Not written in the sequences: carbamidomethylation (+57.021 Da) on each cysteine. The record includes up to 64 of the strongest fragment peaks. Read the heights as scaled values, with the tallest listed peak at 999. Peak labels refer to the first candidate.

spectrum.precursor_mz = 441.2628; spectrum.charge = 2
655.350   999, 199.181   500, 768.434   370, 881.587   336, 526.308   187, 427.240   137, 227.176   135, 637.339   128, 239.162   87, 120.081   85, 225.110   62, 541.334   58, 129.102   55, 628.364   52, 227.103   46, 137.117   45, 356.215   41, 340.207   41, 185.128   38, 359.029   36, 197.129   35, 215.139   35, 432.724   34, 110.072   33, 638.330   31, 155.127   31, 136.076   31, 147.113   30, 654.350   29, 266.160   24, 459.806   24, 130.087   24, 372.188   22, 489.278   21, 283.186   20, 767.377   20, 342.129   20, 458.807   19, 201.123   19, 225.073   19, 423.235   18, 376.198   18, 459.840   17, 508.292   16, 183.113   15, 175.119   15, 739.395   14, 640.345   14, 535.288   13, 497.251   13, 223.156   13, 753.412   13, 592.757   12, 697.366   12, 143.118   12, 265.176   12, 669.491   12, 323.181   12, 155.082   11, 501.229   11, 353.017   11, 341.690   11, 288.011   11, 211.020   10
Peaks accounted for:
mz,ion
155.127,y1 +K[+8.0142]
283.186,y2 +Q
340.207,y3 +G
427.240,y4 +S
526.308,y5 +V
655.350,y6 +E
768.434,y7 +I
227.176,b2 +II
356.215,b3 +E
137.117,y1-H2O
265.176,y2-H2O
266.160,y2-NH3
323.181,y3-NH3
508.292,y5-H2O
637.339,y6-H2O
638.330,y6-NH3
199.181,a2
372.188,VSGQ internal
Potential peptides:
#1 IIEVSGQK[+8.0142], probability 99%
Modifications: a heavy SILAC label on K8 | Monoisotopic mass: 880.5109 Da | Precursor error: +0.1 ppm | Intensity explained: 64% | Backbone bonds with an ion: 7 of 7 | Organism: Homo sapiens | Precursor neutral mass: 880.511 Da | Stretches of unproven order: none

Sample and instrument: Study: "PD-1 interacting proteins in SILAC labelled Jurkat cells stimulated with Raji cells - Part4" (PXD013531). Derived from Homo sapiens. Experimental condition: strain: Jurkat T cells with heavy-labelled Raji B cells; material: PD-1-OST affinity-purified complexes from cell lysate; extract: Strep-Tactin affinity purification. Protein cleavage by trypsin. Spectra were acquired on Orbitrap Fusion Lumos. The software merged each recognised isotope cluster into one peak at charge 1.